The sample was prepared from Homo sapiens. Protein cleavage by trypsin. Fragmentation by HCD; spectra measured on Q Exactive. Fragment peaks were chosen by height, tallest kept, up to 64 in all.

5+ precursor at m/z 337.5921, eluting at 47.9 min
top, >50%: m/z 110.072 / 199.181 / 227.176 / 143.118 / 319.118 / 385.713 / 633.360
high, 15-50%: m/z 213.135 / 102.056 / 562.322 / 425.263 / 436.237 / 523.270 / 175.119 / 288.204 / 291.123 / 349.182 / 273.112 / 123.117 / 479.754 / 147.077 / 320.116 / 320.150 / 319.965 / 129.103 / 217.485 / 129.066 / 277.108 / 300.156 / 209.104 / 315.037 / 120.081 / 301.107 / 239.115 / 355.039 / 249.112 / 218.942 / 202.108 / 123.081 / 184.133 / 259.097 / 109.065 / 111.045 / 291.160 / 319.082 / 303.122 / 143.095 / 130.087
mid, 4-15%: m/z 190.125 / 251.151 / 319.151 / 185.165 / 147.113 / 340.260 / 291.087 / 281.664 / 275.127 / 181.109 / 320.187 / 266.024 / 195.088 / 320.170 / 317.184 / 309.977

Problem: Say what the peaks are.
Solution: imm(E) = 102.056; imm(H) = 110.072; y1 = 175.119; int(HA-CO) = 181.109; a2 = 199.181; int(HA) = 209.104; y3++ = 213.135; b2 = 227.176; int(TH) = 239.115; int(HL) = 251.151; int(HH) = 275.127; y4++ = 281.664; y2 = 288.204; y7+++ = 291.160; int(LEG) = 300.156; y5++ = 317.184; y8+++ = 320.170; b3 = 340.260; y9+++ = 349.182; y6++ = 385.713; y3 = 425.263; y7++ = 436.237; y8++ = 479.754; y9++ = 523.270; y4 = 562.322; y5 = 633.360

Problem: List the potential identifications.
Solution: LLLEGISSTHAHHLR
Confidence in the match: very high

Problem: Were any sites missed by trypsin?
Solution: It has none.

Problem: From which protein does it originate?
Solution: Endophilin-B1 (SH3GLB1, Q9Y371), residues 211 to 225.

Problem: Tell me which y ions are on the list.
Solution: y1, y2, y3, y4, y5, y6, y7, y8 and y9.